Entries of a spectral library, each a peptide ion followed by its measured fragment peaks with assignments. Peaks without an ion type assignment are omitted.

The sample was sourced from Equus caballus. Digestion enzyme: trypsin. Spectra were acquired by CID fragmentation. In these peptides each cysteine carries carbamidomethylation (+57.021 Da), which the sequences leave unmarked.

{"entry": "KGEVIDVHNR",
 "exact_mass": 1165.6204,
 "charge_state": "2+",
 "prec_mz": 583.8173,
 "msms": [[84.0803,86,"immonium K-NH3"],[101.1092,38,"a1+"],[110.0724,18,"immonium H"],[186.1223,27,"b2+"],[272.1350,40,"y2-NH3+"],[315.1652,100,"b3+"],[426.2273,17,"y3+"],[525.2938,77,"y4+"],[575.3000,40,"precursor-NH3++"],[640.3094,73,"y5+"],[642.3477,21,"b6+"],[753.3925,56,"y6+"],[981.5132,13,"y8+"],[1021.5004,18,"y9-NH3+"],[1038.5168,36,"y9+"]]}
How sure: confident